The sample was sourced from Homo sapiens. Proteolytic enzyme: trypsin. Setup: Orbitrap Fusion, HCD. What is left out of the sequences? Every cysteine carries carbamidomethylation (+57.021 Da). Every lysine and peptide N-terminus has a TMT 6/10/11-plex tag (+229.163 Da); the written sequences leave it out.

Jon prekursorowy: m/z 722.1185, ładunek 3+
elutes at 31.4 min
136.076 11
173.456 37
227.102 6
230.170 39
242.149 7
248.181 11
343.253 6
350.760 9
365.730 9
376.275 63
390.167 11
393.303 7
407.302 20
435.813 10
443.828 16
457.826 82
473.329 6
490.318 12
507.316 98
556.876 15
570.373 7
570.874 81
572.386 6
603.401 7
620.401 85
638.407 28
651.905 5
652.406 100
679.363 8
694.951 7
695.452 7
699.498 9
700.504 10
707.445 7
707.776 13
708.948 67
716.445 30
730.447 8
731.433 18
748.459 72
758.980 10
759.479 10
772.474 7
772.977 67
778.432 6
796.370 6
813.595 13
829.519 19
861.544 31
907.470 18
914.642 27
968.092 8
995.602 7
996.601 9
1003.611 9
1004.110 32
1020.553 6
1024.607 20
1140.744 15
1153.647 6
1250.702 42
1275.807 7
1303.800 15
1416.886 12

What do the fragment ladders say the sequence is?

The neutral mass is 2163.334 Da for the 3+ precursor at m/z 722.1185.

y series, read from the C-terminus, starting from water plus a proton (19.018):
y1 376.275: +357.257 = K(+229.16)
y2 507.316: +131.041 = M
y3 620.401: +113.085 = L/I
y4 748.459: +128.058 = Q
y5 861.544: +113.085 = L/I
y6 1024.607: +163.063 = Y
y7 1153.647: +129.040 = E
y8 1250.702: +97.055 = P
The gap from the last y ion to the whole peptide (MH+) is 913.64, which corresponds to a stretch that the mass alone does not identify

b series (read from the N-terminus; start 1.007, a proton):
b1 343.253: +342.246 = L/I with the terminal +229.16
b3 813.595: +470.342 = maybe K(+229.16) + L/I; order not shown
b4 914.642: +101.047 = T
b6 1140.744: +226.102 = maybe E + P; order not shown
b7 1303.800: +163.056 = Y
b8 1416.886: +113.086 = L/I

From these steps alone: L<470.342>TPEYLQLMK. L is written for L/I.

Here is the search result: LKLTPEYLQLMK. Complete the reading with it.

470.342 = K(tmt)L (calculated 470.342)
Whole peptide: calculated 2163.331 Da, measured 2163.334.

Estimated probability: 0.99
Explained peaks: {"136.076": "immonium Y", "227.102": "int(PE)", "230.170": "cleaved tag", "242.149": "int(LQ)", "343.253": "b1", "350.760": "b2 2+", "376.275": "y1", "390.167": "int(PEY)", "407.302": "b3 2+", "457.826": "b4 2+", "507.316": "y2", "570.874": "b6 2+", "620.401": "y3", "652.406": "b7 2+", "708.948": "b8 2+", "716.445": "parent-NH3 3+", "730.447": "y4-H2O", "731.433": "y4-NH3", "748.459": "y4", "772.977": "b9 2+", "813.595": "b3", "829.519": "b10 2+", "861.544": "y5", "914.642": "b4", "1024.607": "y6", "1140.744": "b6", "1153.647": "y7", "1250.702": "y8", "1275.807": "a7", "1303.800": "b7", "1416.886": "b8"}